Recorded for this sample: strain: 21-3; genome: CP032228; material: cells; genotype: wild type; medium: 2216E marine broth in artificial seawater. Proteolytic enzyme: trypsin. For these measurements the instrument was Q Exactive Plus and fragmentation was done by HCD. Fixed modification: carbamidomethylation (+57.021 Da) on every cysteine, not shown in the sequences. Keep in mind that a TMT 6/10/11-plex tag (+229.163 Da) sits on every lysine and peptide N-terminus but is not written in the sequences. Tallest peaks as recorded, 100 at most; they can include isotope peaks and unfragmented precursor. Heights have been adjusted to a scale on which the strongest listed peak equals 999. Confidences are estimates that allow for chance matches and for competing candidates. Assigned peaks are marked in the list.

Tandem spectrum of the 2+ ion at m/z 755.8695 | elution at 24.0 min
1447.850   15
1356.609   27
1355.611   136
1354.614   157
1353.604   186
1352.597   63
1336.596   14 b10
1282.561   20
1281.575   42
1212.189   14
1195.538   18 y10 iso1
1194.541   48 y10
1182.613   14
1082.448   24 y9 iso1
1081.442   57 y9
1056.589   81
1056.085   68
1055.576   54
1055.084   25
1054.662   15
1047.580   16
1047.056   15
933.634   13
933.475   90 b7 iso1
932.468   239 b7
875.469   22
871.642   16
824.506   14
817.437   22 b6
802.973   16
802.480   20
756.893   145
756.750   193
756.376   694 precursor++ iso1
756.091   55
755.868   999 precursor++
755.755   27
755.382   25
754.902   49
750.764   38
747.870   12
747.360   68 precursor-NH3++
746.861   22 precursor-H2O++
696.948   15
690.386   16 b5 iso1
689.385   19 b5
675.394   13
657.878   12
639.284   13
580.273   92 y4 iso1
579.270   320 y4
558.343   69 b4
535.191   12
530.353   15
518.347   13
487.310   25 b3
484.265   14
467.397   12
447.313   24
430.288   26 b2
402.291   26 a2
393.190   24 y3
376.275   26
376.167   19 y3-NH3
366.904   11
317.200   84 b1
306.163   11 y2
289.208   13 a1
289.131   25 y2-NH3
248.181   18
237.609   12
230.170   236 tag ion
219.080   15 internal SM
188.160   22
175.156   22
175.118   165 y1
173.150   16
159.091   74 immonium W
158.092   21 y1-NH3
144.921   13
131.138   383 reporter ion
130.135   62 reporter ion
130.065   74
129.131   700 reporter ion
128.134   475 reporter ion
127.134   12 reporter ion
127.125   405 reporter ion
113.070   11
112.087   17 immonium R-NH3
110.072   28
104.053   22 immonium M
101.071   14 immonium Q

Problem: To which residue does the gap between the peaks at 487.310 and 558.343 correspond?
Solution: Observed 71.033, residue mass 71.037, matched to alanine (A).

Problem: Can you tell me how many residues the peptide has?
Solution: 11 residues long.

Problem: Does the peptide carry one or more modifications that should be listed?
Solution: None to report.

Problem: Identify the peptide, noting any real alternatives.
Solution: SLGAMQDWSMR, 99%

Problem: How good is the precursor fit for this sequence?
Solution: Error in ppm: -1.8 (calculated m/z 755.8708).

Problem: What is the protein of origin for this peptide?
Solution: 3-methylmercaptopropionyl-CoA ligase (alkK, A0A3T1CJ63), residues 2 to 12.

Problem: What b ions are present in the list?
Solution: b1, b2, b3, b4, b5, b6, b7 and b10.